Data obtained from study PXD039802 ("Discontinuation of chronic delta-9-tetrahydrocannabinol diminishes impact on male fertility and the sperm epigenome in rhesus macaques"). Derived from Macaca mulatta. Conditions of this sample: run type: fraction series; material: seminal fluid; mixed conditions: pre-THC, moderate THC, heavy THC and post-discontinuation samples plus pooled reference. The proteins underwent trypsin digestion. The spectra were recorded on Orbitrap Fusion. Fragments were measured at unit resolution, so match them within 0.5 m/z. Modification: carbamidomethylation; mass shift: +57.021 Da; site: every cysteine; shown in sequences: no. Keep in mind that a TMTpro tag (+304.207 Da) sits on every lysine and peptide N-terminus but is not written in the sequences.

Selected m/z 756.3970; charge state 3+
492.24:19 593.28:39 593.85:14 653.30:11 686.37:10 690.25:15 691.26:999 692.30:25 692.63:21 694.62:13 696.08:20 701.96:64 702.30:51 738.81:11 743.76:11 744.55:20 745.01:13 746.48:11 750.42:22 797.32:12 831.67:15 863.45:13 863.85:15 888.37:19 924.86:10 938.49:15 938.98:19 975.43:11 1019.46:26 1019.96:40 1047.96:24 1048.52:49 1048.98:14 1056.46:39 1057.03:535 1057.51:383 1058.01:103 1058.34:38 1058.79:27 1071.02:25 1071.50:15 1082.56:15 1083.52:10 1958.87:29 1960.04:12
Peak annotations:
ion	m/z
y8++	593.28
precursor-H2O+++	750.42
b9	1082.56
b9 isotope	1083.52
Peptide call: SSSSGSVGESSSKGPRY
Estimated confidence: probable, 90%
Modified residues: only the fixed ones; Mass error: +0.2 ppm; Matched intensity: 3%; Backbone bonds with an ion: 1 of 16; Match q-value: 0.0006; Order not fixed by the main ion series: S1-E9, S10-Y17